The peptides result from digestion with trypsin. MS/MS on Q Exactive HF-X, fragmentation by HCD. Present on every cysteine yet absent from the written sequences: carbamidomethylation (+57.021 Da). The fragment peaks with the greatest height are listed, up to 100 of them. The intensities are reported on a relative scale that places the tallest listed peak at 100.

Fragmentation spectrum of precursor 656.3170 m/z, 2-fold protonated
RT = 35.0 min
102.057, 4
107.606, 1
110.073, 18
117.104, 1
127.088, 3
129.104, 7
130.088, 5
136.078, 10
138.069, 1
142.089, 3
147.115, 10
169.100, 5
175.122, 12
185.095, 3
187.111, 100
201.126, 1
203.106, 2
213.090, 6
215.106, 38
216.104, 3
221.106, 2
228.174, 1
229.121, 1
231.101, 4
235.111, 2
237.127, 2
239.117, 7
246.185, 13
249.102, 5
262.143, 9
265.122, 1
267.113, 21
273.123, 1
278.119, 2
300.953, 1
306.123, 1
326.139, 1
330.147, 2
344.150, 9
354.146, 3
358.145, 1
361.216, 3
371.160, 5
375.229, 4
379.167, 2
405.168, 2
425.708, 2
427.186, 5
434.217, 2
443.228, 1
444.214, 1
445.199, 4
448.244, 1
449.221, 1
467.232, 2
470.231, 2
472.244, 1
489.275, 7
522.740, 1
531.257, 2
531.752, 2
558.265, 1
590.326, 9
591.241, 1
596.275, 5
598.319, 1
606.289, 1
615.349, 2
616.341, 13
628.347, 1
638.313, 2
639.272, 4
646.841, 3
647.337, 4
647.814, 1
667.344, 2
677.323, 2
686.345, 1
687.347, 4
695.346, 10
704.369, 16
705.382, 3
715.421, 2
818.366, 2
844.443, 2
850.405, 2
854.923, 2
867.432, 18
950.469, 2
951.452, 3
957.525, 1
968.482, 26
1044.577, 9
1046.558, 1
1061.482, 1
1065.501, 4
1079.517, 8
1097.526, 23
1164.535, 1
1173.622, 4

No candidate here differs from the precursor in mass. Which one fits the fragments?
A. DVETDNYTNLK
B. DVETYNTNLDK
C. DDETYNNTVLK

Option: B; peptide: DVETYNTNLDK.

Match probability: 0.99
Annotation: 147.115 y1, 262.143 y2, 375.229 y3, 489.275 y4, 590.326 y5, 704.369 y6, 867.432 y7, 434.217 y7++, 968.482 y8, 1097.526 y9, 215.106 b2, 344.150 b3, 445.199 b4, 129.104 y1-H2O, 130.088 y1-NH3, 472.244 y4-NH3, 687.347 y6-NH3, 850.405 y7-NH3, 425.708 y7-NH3++, 950.469 y8-H2O, 951.452 y8-NH3, 1079.517 y9-H2O, 326.139 b3-H2O, 427.186 b4-H2O, 187.111 a2, 201.126 VE-CO internal, 203.106 ET-CO internal, 213.090 ET-H2O internal, 229.121 VE internal, 231.101 ET internal, 237.127 TY-CO internal, 265.122 TY internal, 278.119 YN internal, 330.147 NTN internal, 379.167 TYN internal, 443.228 NTNL internal, 444.214 TNLD internal, 102.057 E immonium, 136.078 Y immonium
Probable co-eluting peptide: HESLEVPASNVK, charge 2, m/z 655.36; its peaks: 246.185 y2, 267.113 b2, 354.146 b3, 467.232 b4, 596.275 b5, 695.346 b6